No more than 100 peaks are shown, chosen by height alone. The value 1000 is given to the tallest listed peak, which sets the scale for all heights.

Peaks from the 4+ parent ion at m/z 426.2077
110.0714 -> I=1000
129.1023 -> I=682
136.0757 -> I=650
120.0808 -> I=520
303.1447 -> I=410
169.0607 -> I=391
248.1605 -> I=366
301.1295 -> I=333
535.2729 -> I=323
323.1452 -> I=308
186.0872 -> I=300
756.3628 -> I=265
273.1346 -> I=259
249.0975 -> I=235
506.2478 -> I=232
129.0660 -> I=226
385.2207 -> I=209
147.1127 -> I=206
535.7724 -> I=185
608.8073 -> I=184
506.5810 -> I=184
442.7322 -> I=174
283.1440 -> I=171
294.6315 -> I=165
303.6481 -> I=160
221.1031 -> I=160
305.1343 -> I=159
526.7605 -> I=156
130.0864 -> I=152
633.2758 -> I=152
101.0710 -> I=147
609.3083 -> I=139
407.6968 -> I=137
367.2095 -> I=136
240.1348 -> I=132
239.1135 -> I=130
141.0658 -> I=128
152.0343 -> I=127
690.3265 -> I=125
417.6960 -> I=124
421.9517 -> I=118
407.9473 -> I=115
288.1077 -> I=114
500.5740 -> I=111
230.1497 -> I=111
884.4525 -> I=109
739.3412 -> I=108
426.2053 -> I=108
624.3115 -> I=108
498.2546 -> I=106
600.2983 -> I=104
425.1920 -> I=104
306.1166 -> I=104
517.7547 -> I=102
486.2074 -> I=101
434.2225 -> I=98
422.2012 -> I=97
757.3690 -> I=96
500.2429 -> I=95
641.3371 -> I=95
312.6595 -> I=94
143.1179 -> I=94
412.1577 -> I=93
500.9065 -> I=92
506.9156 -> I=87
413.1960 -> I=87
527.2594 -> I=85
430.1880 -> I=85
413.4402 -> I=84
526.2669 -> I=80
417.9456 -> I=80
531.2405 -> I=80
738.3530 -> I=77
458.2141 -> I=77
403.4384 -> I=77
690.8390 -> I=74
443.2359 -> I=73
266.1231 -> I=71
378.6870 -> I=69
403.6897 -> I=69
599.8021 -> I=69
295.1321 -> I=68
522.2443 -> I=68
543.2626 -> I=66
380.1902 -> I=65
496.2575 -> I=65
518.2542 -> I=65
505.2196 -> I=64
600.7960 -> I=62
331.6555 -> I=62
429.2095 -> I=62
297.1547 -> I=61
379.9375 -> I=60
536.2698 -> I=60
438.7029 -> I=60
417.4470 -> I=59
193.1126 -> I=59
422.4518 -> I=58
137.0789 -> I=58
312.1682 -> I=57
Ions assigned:
| m/z | ion |
|---|---|
| 147.1127 | y1 +K |
| 248.1605 | y2 +T |
| 385.2207 | y3 +H |
| 193.1126 | y3++ |
| 641.3371 | y5 +QQ |
| 756.3628 | y6 +D |
| 378.6870 | y6++ |
| 884.4525 | y7 +K |
| 442.7322 | y7++ |
| 535.2729 | y9++ +GQ |
| 608.8073 | y10++ +F |
| 506.2478 | y12+++ +HY |
| 379.9375 | y12++++ |
| 186.0872 | b2 +GQ |
| 323.1452 | b3 +H |
| 486.2074 | b4 +Y |
| 633.2758 | b5 +F |
| 531.2405 | b9++ |
| 129.1023 | y1-H2O |
| 130.0864 | y1-NH3 |
| 230.1497 | y2-H2O |
| 367.2095 | y3-H2O |
| 496.2575 | y4-NH3 |
| 624.3115 | y5-NH3 |
| 312.1682 | y5-H2O++ |
| 312.6595 | y5-NH3++ |
| 738.3530 | y6-H2O |
| 739.3412 | y6-NH3 |
| 434.2225 | y7-NH3++ |
| 498.2546 | y8-NH3++ |
| 526.2669 | y9-H2O++ |
| 526.7605 | y9-NH3++ |
| 599.8021 | y10-H2O++ |
| 600.2983 | y10-NH3++ |
| 169.0607 | b2-NH3 |
| 305.1343 | b3-H2O |
| 306.1166 | b3-NH3 |
| 522.2443 | b9-H2O++ |
| 458.2141 | a4 |
| 421.9517 | p-NH3++++ |
| 426.2053 | p++++ |
| 221.1031 | int(HT-H2O) |
| 239.1135 | int(HT) |
| 266.1231 | int(QH) |
| 273.1346 | int(HY-CO) |
| 301.1295 | int(HY) |
| 429.2095 | int(GQKD) |
| 500.2429 | int(QKDQ) |
| 505.2196 | int(HYFG) |
| 101.0710 | imm. Q |
| 110.0714 | imm. H |
| 120.0808 | imm. F |
| 136.0757 | imm. Y |
| 137.0789 | imm. Y isotope |
| 380.1902 | y12++++ isotope |
| 422.2012 | p-NH3++++ isotope |
| 422.4518 | p-NH3++++ 2nd isotope |
| 443.2359 | y7++ isotope |
| 506.5810 | y12+++ isotope |
| 506.9156 | y12+++ 2nd isotope |
| 527.2594 | y9-NH3++ isotope |
| 535.7724 | y9++ isotope |
| 536.2698 | y9++ 2nd isotope |
| 600.7960 | y10-NH3++ isotope |
| 609.3083 | y10++ isotope |
| 757.3690 | y6 isotope |
Sequences that fit:
1. GQHYFGQKDQQHTK | 99%
Chemical formula: C74H108N24O23
Calculated mass: 1700.8019 Da
Precursor mass error: -0.1 ppm
Explained intensity: 74%
Species: Homo sapiens
Observed mass: 1700.802 Da

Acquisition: Sampled organism(s): Homo sapiens. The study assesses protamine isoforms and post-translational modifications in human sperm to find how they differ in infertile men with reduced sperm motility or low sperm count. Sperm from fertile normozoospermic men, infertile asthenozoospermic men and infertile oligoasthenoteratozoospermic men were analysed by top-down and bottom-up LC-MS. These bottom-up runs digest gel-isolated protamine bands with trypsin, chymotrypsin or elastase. The sample: material: sperm; extract: acid-extracted protamines, gel bands of protamine 1 and 2. Digestion protease: trypsin. These spectra were measured on Orbitrap Fusion Lumos.